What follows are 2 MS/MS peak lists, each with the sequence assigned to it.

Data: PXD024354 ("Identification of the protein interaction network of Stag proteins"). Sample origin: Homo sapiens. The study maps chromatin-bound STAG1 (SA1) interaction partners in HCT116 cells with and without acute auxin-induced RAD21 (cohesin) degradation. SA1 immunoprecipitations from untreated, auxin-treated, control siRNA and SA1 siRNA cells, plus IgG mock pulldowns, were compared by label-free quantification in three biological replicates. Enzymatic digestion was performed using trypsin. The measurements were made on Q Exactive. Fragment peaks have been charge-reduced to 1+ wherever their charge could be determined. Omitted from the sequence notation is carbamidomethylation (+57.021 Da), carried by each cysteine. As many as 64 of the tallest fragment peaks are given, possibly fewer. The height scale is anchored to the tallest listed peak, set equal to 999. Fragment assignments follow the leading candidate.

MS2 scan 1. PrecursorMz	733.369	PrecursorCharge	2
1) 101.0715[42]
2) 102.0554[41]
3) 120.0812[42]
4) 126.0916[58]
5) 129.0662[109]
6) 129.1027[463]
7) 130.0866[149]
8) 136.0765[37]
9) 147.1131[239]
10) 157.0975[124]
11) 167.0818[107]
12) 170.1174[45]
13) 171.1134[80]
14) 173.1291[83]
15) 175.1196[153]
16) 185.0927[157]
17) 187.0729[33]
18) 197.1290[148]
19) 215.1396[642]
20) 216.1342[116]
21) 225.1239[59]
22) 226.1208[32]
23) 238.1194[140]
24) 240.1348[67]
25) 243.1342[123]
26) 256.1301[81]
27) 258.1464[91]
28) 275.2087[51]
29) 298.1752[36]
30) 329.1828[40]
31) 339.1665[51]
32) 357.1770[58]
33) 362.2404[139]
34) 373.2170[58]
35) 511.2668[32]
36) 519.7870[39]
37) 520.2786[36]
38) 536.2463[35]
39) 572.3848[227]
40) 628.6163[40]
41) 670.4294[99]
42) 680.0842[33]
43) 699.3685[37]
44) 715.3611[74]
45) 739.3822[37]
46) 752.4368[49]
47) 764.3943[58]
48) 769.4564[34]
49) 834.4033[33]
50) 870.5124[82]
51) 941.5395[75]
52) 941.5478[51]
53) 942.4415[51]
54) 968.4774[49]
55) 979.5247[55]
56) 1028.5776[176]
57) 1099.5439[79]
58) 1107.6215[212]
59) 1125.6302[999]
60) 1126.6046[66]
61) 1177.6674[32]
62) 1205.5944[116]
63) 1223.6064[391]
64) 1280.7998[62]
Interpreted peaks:
y1+ 147.1131
y2+ 275.2087
y3+ 362.2404
y6+ 739.3822
y8+ 968.4774
y11+ 1223.6064
b2+ 243.1342
y1-H2O+ 129.1027
y1-NH3+ 130.0866
y7-H3PO4+ 769.4564
y8-H3PO4+ 870.5124
y9-H3PO4+ 941.5395
y10-H3PO4+ 1028.5776
y11-H3PO4+ 1125.6302
y11-H2O+ 1205.5944
b2-H2O+ 225.1239
a1+ 102.0554
a2+ 215.1396
int PS-CO 157.0975
int PS-H2O 167.0818
int PS 185.0927
int SK 216.1342
int PSA-H2O 238.1194
int PSA 256.1301
int IPS 298.1752
int PSAT 357.1770
Imm-Q 101.0715
Interpretation: EIPSATQS[+79.9663]PISKK
Est. probability: 98%
Bond coverage: 6 of 12
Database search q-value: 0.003
Protein: Myb-binding protein 1A (MYBBP1A, Q9BQG0)
Order not fixed by the main ion series: E1-I2, P3-A5, T6-Q7, S8-I10

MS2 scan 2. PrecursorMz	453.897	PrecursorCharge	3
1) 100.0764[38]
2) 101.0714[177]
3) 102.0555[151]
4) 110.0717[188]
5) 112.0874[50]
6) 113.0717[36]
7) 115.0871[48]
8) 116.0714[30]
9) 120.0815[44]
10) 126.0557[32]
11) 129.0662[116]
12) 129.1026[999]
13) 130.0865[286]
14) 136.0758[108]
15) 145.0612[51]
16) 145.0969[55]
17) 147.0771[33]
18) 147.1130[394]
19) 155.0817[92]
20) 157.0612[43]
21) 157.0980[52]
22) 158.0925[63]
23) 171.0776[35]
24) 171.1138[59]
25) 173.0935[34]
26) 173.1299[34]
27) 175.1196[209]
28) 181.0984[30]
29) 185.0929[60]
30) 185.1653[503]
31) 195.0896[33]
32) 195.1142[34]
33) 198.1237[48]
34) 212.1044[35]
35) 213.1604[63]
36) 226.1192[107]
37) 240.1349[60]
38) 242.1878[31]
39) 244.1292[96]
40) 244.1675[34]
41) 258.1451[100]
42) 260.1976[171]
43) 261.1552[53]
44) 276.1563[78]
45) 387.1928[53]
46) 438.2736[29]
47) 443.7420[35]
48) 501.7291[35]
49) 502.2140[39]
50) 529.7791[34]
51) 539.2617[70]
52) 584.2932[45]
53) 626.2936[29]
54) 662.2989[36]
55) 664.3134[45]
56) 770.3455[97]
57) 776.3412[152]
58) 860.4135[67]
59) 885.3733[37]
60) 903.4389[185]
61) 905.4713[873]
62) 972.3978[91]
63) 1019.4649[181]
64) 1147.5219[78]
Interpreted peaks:
y1+ 147.1130
y2+ 276.1563
y5+ 662.2989
y6+ 776.3412
y8+ 1019.4649
y10+ 1147.5219
b2+ 213.1604
y1-H2O+ 129.1026
y1-NH3+ 130.0865
y2-H2O+ 258.1451
a2+ 185.1653
a3+ 242.1878
Imm-Q 101.0714
Imm-E 102.0555
Interpretation: VIGAN[+0.9840]KNQEEEK
Est. probability: 95%
Bond coverage: 6 of 11
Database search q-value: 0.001
Protein: Thyroid hormone receptor-associated protein 3 (THRAP3, Q9Y2W1)
Order not fixed by the main ion series: V1-I2, G3-A4, N5-K6, Q8-E10